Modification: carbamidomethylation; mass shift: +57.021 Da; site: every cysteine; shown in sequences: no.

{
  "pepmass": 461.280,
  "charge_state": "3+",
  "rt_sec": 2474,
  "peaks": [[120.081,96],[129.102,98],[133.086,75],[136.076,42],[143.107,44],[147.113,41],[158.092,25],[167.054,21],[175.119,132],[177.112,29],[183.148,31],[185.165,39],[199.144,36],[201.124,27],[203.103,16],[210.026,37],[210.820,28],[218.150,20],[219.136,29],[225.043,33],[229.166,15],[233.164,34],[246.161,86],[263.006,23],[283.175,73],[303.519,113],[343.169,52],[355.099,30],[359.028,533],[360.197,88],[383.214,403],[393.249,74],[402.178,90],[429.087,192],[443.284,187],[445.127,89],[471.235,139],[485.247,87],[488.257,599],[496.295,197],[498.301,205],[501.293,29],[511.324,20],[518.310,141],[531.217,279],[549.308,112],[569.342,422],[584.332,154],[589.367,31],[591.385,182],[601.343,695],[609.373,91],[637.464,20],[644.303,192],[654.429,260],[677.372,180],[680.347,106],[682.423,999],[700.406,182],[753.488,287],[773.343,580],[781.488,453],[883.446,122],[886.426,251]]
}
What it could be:
#1 LRLDALVIQQGR	firm
Modified residues: none; Bond coverage: 7 of 11; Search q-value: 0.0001; Source protein: Chromatin-remodelling complex ATPase ISWI2 (CHLRE_12g508150v5, Q4JLR9); Protein positions: 620-631; Protein's organism: Chlamydomonas reinhardtii; Order not shown by the fragments: L1-D4, Q10-G11
Explained peaks:
b6 682.423
y5 601.343
y4 488.257
b7 781.488
b5 569.342
a6 654.429
b4 498.301
y6 700.406
y4-NH3 471.235
y1 175.119
y3 360.197
y3-NH3 343.169
y1-NH3 158.092

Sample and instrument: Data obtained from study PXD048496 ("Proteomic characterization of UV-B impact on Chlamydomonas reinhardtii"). Source species: Chlamydomonas reinhardtii. The study examines how UV-B exposure changes the proteome of the green alga Chlamydomonas reinhardtii, with attention to photoprotection and light-harvesting complex proteins. Cells were exposed to UV-B or kept under a UV-B-blocking filter, both under dim white light, for 16 h, in three biological replicates each. Recorded for this sample: material: cells, membrane-enriched pellet; treatment: control (UV-B blocked); time: 16 h; medium: High Salt Medium. Digest: trypsin. The data come from Q Exactive HF.